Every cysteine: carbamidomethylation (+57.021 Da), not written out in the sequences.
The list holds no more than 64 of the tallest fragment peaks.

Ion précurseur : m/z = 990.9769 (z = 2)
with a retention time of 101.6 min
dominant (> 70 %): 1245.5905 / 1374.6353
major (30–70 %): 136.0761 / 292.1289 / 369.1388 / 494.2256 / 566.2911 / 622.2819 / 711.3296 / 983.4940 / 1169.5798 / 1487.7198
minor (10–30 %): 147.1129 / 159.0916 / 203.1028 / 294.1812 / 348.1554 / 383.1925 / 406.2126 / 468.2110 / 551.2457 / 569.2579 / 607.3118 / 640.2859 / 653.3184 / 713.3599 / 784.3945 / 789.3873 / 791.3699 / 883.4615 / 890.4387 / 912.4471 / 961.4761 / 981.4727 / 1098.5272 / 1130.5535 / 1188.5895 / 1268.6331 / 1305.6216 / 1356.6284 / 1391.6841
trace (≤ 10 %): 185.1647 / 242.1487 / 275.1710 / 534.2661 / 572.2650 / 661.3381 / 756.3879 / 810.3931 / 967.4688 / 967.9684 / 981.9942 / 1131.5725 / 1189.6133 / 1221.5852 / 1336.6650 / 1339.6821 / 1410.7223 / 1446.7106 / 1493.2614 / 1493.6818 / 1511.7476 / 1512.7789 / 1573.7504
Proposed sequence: TTYQIEN[+0.9840]FAQAFGSQFK
How sure: 0.90
PTMs: deamidation on N7 | Elemental formula: C91H129N21O29 | Precursor mass error: +6.4 ppm | Share of listed intensity explained: 48% | Backbone bonds with an ion: 12 of 16 | Protein match: Zinc finger protein 281 (ZNF281, Q9Y2X9) | Protein positions: 824-840
Marked peaks: Y immonium (136.0761), y1 (147.1129), b2 (203.1028), QI internal (242.1487), YQ internal (292.1289), y2 (294.1812), b3-H2O (348.1554), b4 (494.2256), y5 (566.2911), b5 (607.3118), y6 (713.3599), y7 (784.3945), y8 (912.4471), y9 (983.4940), y10 (1130.5535), y11 (1245.5905), y12-H2O (1356.6284), y12 (1374.6353), y13 (1487.7198)

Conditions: The biological source of the sample is Homo sapiens. Sample details: strain: U2OS; extract: His10-SUMO-2 conjugate purification (denaturing). Proteins were proteolysed with trypsin. These are HCD spectra.